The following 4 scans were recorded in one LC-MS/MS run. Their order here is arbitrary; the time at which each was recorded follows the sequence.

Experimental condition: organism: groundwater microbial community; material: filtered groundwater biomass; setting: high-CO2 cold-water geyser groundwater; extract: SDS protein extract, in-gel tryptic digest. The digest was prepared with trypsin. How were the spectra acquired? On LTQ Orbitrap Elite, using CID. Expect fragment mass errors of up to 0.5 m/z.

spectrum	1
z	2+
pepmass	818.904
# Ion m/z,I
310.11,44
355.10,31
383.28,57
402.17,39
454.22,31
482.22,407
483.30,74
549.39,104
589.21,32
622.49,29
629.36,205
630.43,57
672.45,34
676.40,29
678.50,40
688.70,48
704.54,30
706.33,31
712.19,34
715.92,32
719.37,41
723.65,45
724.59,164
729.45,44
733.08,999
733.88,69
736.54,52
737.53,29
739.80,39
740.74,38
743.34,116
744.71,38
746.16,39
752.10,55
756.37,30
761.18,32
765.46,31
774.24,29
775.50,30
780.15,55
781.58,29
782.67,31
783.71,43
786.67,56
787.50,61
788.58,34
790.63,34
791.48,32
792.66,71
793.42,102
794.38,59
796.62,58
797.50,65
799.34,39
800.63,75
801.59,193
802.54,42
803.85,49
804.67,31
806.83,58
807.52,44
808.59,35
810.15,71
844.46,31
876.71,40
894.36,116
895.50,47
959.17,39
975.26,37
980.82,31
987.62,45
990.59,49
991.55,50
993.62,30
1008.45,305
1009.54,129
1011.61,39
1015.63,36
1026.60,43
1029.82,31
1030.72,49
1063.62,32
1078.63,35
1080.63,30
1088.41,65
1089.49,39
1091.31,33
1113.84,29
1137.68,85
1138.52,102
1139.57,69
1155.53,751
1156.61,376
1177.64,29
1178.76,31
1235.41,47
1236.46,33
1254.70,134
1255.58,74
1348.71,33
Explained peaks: b_4 383.28, y_3 402.17, a_5 454.22, b_5 482.22, b_5 13C 483.30, y_4 549.39, b_6 629.36, b_6 13C 630.43, y_12(2+) 733.08, b_7 743.34, y_6 793.42, y_6 13C 794.38, b_8 844.46, y_7 894.36, y_7 13C 895.50, y_8 1008.45, y_8 13C 1009.54, b_10 1088.41, b_10 13C 1089.49, y_9-NH3 1138.52, y_9-NH3 13C 1139.57, y_9 1155.53, y_9 13C 1156.61, y_10 1254.70, y_10 13C 1255.58, b_12 1348.71
Top hit: GDPLVFNTDEFLNR
Confidence: 99%
Retention time: 72.6 min

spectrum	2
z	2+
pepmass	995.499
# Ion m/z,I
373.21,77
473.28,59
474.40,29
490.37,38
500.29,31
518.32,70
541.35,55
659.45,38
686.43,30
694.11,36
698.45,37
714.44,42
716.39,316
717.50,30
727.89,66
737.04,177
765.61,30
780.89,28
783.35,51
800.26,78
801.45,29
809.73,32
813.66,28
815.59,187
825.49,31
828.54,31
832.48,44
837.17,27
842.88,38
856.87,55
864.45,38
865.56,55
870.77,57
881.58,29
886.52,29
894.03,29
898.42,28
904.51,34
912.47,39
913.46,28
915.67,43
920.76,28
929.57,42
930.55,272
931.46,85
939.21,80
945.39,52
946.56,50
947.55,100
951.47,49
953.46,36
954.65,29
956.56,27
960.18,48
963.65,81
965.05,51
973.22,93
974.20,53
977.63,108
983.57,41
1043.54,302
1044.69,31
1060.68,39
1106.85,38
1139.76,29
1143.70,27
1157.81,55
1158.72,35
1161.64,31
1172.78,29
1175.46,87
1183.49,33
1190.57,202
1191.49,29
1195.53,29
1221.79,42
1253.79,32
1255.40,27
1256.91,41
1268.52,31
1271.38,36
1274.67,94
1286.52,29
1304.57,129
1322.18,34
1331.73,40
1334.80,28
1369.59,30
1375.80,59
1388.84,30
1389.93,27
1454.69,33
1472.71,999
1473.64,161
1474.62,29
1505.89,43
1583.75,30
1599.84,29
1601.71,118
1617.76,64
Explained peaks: y_3 373.21, a_5 490.37, b_5-H2O 500.29, b_5 518.32, y_7 659.45, b_7 686.43, y_8-H2O 698.45, y_8 716.39, y_8 13C 717.50, y_15(2+) 737.04, b_8-NH3 783.35, b_8 800.26, y_9 815.59, y_10-H2O 912.47, b_9-H2O 929.57, y_10 930.55, y_10 13C 931.46, b_9 947.55, y_11 1043.54, y_11 13C 1044.69, b_10 1060.68, b_11 1175.46, y_12 1190.57, y_12 13C 1191.49, b_12 1274.67, y_13 1304.57, b_13 1331.73, y_14 1375.80, b_14 1388.84, b_14 13C 1389.93, y_15-H2O 1454.69, y_15 1472.71, y_15 13C 1473.64, y_16-H2O 1583.75, b_17-H2O 1599.84, y_16 1601.71, b_17 1617.76
Top hit: LFGAEPANFLDVGGGATPEK
Confidence: 99%
Retention time: 72.3 min

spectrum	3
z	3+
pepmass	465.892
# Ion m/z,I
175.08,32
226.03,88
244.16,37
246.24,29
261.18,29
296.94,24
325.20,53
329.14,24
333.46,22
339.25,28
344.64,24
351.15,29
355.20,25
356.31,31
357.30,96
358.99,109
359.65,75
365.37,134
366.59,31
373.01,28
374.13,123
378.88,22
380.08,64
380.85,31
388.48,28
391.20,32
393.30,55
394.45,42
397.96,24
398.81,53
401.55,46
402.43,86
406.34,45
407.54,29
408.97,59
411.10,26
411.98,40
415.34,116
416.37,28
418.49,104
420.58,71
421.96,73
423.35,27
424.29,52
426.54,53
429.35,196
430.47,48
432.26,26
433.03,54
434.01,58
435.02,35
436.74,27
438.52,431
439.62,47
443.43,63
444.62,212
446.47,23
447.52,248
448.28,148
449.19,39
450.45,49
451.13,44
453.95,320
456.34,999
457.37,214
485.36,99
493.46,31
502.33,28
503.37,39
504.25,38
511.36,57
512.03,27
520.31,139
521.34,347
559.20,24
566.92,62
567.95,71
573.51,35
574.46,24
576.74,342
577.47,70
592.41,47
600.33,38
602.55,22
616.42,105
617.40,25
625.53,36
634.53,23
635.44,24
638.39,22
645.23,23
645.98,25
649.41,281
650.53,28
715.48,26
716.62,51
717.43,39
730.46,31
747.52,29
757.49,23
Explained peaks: b_2-H2O 226.03, b_2 244.16, y_2 246.24, b_3 357.30, b_6-H2O(2+) 365.37, b_6(2+) 374.13, y_3 393.30, b_8-H2O(2+) 429.35, b_8(2+) 438.52, y_9(2+) 520.31, y_4 521.34, y_10(2+) 576.74, y_5 592.41, b_5 600.33, b_11-H2O(2+) 616.42, y_6 649.41, y_6 13C 650.53
Top hit: DKLENM(ox)GAQM(ox)VK
Confidence: 99%
Retention time: 15.1 min

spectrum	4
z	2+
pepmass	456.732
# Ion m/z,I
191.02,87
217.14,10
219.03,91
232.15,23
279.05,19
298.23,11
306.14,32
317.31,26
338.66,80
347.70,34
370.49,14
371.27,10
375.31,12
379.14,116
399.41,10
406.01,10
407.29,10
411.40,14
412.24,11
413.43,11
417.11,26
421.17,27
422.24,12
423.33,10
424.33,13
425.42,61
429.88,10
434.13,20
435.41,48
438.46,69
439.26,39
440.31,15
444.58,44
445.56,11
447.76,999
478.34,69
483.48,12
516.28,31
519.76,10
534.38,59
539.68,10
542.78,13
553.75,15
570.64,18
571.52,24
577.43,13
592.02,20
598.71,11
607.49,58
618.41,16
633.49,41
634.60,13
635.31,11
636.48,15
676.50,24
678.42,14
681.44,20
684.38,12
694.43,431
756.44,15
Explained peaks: a_2 191.02, b_2 219.03, y_2 232.15, b_3 306.14, y_6-H2O(2+) 338.66, y_6(2+) 347.70, y_3 379.14, b_4-H2O 417.11, b_4 435.41, p-H2O(2+) 447.76, y_4 478.34, b_5-H2O 516.28, b_5 534.38, y_5 607.49, y_6-H2O 676.50, b_6 681.44, y_6 694.43
Top hit: AFSEVFGR
Confidence: 98%
Retention time: 46.0 min